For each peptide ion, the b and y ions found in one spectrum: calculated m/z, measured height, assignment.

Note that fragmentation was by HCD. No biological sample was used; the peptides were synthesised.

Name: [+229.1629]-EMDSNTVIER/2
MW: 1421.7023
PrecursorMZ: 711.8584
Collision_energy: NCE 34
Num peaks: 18
175.1190 100 y1
304.1616 8 y2
359.2128 40 b1
417.2456 7 y3
490.2533 12 b2
516.3140 4 y4
605.2802 74 b3
617.3617 5 y5
692.3123 7 b4
731.4046 4 y6
806.3552 12 b5
818.4366 56 y7
907.4029 22 b6
933.4636 8 y8
1006.4713 23 b7
1064.5040 18 y9
1119.5553 13 b8
1248.5979 17 b9

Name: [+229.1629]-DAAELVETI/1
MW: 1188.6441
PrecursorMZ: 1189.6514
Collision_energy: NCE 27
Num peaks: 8
345.1971 10 b1
416.2343 9 b2
487.2714 16 b3
616.3140 49 b4
729.3980 77 b5
828.4664 100 b6
957.5090 77 b7
1058.5568 43 b8

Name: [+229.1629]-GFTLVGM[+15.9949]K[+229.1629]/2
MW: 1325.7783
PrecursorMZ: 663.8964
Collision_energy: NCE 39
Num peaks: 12
287.1917 41 b1
376.2757 47 y1
434.2601 47 b2
523.3112 2 y2
535.3077 82 b3
580.3326 12 y3
648.3918 100 b4
679.4010 5 y4
747.4603 64 b5
792.4851 2 y5
804.4817 27 b6
893.5328 3 y6

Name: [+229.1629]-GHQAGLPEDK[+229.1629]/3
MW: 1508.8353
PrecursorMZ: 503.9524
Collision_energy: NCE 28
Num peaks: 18
276.6582 13 b3^2+
312.1768 15 b4^2+
340.6875 100 b5^2+
359.2027 99 y4^2+
376.2757 8 y1
397.2296 29 b6^2+
415.7447 3 y5^2+
424.2506 7 b2
491.3027 16 y2
510.2772 2 b8^2+
552.3091 3 b3
620.3453 12 y3
623.3463 2 b4
680.3677 14 b5
717.3980 68 y4
793.4518 32 b6
830.4821 1 y5
887.5035 3 y6

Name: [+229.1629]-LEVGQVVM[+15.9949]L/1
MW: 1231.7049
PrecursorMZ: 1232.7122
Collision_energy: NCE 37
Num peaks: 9
279.1373 3 y2
343.2543 29 b1
378.2057 2 y3
472.2969 90 b2
571.3653 34 b3
628.3867 36 b4
756.4453 100 b5
855.5137 49 b6
954.5822 22 b7

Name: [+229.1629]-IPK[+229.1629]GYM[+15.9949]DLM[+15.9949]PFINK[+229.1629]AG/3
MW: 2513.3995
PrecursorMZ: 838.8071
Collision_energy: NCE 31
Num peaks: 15
343.2543 100 b1
488.2949 36 y7^2+
504.3343 14 y3
509.3285 14 b5^2+
561.8126 7 y8^2+
582.8462 7 b6^2+
618.3773 43 y4
640.3597 93 b7^2+
696.9017 57 b8^2+
731.4613 29 y5
770.4194 79 b9^2+
878.5297 14 y6
975.5825 100 y7
1086.5835 21 y15^2+
1235.7019 7 y9

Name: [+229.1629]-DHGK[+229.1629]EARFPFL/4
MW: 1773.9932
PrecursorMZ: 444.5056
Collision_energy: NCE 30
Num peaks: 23
132.1019 31 y1
241.6317 26 b2^2+
270.1424 8 b3^2+
279.1703 2 y2
299.5167 8 b4^3+
342.5309 8 b5^3+
345.1971 20 b1
366.2099 3 b6^3+
375.7185 4 y6^2+
376.2231 2 y3
412.9149 4 y8^3+
418.2436 36 b7^3+
448.7714 2 b4^2+
467.2664 49 b8^3+
477.6084 1 y10^3+
482.2561 2 b2
499.6173 15 b9^3+
513.2927 4 b5^2+
548.6401 100 b10^3+
618.8687 5 y8^2+
647.3795 12 y9^2+
750.4297 2 y6
879.4723 2 y7

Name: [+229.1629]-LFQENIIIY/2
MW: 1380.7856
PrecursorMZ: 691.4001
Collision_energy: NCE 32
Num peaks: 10
182.0812 4 y1
295.1652 14 y2
343.2543 3 b1
490.3227 8 b2
618.3813 15 b3
747.4238 19 b4
861.4668 96 b5
974.5508 100 b6
1087.6349 50 b7
1200.7190 2 b8